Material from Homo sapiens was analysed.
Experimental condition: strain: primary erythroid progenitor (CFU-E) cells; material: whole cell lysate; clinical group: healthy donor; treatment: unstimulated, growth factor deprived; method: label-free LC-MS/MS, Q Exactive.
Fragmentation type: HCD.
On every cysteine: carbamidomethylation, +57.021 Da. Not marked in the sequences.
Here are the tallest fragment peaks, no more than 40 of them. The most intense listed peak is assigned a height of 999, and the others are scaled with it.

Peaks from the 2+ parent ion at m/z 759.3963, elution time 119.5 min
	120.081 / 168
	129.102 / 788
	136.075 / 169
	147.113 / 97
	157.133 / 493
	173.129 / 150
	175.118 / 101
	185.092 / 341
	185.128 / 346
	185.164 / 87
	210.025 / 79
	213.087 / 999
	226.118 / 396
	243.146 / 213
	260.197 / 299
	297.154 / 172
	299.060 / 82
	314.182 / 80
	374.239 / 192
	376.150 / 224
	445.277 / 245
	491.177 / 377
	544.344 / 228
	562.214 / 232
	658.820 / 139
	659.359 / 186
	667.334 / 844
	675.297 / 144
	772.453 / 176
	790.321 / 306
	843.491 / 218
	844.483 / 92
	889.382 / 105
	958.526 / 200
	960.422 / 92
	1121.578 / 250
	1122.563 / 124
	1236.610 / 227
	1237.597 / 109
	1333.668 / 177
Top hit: LAPDYDALDVANKI - 99%
Mods: none
Chemical formula: C68H108N16O23
Calculated mass: 1516.7773 Da
Precursor error: +0.5 ppm
Fragment annotation: y2 +KI (260.197), y3 +N (374.239), y4 +A (445.277), y5 +V (544.344), y7 +LD (772.453), y8 +A (843.491), y9 +D (958.526), y10 +Y (1121.578), y11 +D (1236.610), y12 +P (1333.668), y12++ (667.334), b2 +LA (185.128), b6 (675.297), y12-NH3++ (658.820), a2 (157.133), internal-PD-CO (185.092), internal-PD (213.087), internal-NK (243.146), internal-ANK (314.182), internal-PDY (376.150), internal-PDYD (491.177), internal-PDYDA (562.214), imm. Y (136.075)